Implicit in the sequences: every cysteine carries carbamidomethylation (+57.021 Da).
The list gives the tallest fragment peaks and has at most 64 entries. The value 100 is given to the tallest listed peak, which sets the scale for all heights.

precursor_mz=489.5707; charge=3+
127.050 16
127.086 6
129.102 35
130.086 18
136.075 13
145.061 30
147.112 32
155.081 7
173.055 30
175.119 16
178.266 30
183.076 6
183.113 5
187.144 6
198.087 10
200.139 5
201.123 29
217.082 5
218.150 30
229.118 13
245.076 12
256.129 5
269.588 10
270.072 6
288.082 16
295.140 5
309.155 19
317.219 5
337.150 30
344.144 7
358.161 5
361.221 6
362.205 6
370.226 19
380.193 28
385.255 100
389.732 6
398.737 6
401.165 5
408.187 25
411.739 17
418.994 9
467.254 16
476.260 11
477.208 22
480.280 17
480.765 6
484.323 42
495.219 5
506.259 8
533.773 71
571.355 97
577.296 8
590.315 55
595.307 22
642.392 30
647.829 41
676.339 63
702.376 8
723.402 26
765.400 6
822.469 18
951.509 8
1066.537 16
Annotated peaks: y1+ +K (147.112) | y2+ +A (218.150) | y3+ +V (317.219) | y4+ +Y (480.280) | y5+ +D (595.307) | y6+ +K (723.402) | y6++ (362.205) | y7+ +V (822.469) | y7++ (411.739) | y8+ +E (951.509) | y8++ (476.260) | y9+ +D (1066.537) | y9++ (533.773) | y10++ +L (590.315) | y11++ +D (647.829) | y12++ +G (676.339) | b2+ +N[Deamidated]G (173.055) | b3+ +D (288.082) | b4+ +L (401.165) | y1-H2O+ (129.102) | y1-NH3+ (130.086) | y2-H2O+ (200.139) | y2-NH3+ (201.123) | y5-H2O+ (577.296) | y8-H2O++ (467.254) | b3-H2O+ (270.072) | a2+ (145.061) | int DE-CO (217.082) | int DL (229.118) | int DE (245.076) | int DLD (344.144) | int LDE (358.161) | int VKDY (506.259) | Imm-Y (136.075)
Sequence: N[Deamidated]GDLDEVKDYVAK, 99%
Molecular formula: C63H99N15O25
Calculated monoisotopic mass: 1465.6937 Da
Share of listed intensity explained: 55%
Bond coverage: 12 of 12
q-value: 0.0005
Measured neutral mass: 1465.690 Da

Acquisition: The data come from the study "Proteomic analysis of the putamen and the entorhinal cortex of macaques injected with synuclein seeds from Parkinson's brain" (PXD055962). Experimental condition: organism: Papio (baboon). Proteins were digested with trypsin. Precursors were fragmented using HCD; instrument: Orbitrap Fusion Lumos.